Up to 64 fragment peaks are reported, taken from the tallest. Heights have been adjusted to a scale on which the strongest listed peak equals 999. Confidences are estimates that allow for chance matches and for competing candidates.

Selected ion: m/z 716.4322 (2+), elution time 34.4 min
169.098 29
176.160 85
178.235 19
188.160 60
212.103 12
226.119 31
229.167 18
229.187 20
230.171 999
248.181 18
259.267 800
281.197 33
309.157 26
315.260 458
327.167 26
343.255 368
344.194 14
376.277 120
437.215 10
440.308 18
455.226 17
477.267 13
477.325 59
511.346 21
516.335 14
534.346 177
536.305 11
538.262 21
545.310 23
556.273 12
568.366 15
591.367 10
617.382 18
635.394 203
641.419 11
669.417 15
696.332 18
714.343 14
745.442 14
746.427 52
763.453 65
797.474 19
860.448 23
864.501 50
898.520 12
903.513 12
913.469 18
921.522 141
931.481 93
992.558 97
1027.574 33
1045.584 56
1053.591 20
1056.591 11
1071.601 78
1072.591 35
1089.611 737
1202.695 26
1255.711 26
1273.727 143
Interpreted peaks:
376.277	y1+
477.325	y2+
534.346	y3+
635.394	y4+
763.453	y5+
864.501	y6+
921.522	y7+
992.558	y8+
1089.611	y9+
545.310	y9++
343.255	b1+
440.308	b2+
511.346	b3+
568.366	b4+
669.417	b5+
797.474	b6+
898.520	b7+
1056.591	b9+
516.335	y3-H2O+
617.382	y4-H2O+
745.442	y5-H2O+
746.427	y5-NH3+
903.513	y7-H2O+
1071.601	y9-H2O+
1072.591	y9-NH3+
536.305	y9-H2O++
315.260	a1+
641.419	a5+
169.098	PA internal
226.119	PAG internal
327.167	PAGT internal
455.226	PAGTQ internal
556.273	PAGTQT internal
230.171	cleaved tag
Proposed sequence: [+229.1629]-IPAGTQTGTK[+229.1629]
ID confidence: 0.99
Modifications: a TMT 6/10/11-plex tag on the N-terminus and a TMT 6/10/11-plex tag on K10; Elemental formula: C57[13C]8H112N14[15N]2O19; Explained intensity: 71%; Species: Bacillus subtilis; Order not shown by the fragments: none

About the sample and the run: The sample was sourced from Bacillus subtilis PY79. Conditions of this sample: strain: PY79; material: mature spores; extract: high pH reversed-phase peptide fraction; fraction: 5. Digestion protease: trypsin. Acquisition was done on Orbitrap Fusion.